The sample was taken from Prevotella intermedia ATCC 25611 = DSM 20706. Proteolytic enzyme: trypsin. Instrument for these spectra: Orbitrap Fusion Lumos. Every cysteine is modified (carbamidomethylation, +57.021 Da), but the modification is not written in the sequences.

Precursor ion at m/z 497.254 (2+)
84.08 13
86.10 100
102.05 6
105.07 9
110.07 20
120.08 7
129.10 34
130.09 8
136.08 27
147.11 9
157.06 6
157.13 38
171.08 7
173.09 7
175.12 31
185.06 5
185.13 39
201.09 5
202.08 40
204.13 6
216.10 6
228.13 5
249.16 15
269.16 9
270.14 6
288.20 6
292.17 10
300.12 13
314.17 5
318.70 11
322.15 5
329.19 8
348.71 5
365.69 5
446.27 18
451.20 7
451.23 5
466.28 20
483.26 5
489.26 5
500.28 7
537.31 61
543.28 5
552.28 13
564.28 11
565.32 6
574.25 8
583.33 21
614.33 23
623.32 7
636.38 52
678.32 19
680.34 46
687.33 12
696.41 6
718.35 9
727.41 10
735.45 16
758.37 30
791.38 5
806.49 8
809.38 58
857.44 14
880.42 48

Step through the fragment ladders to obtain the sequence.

Precursor neutral mass is 992.493 Da (m/z 497.254, charge state 2+).

In the y series, reading runs from the C-terminus and begins at water plus a proton (19.018):
y1 175.12: +156.10 = R
y2 288.20: +113.08 = L/I
y3 451.23: +163.03 = M(+31.99)
y4 552.28: +101.05 = T
y5 623.32: +71.04 = A
y6 680.34: +57.02 = G
y7 809.38: +129.04 = E
y8 880.42: +71.04 = A
Last y ion to MH+: 113.08 = L/I

b ladder, read from the N-terminal end, beginning with a proton (1.007):
b2 185.13: +184.12 = perhaps A + L/I (order unknown)
b3 314.17: +129.04 = E
b 543.28: +229.11 = perhaps Q + T (order unknown)
MH+ - H2O - last b ion: 432.21 = residues not identified by this step

The sequence assigned to this spectrum is IAEGATM[Dioxidation]IR, and its computed mass is 992.496 Da. Note that the steps do not separate L from I.

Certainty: 0.90
Fragment assignments: immonium L/I = 86.10, immonium E = 102.05, a2 = 157.13, y1 = 175.12, b2 = 185.13, y2 = 288.20, b3 = 314.17, y3 = 451.23, b6 = 543.28, y4 = 552.28, y5 = 623.32, y6 = 680.34, y7-H2O = 791.38, y7 = 809.38, y8 = 880.42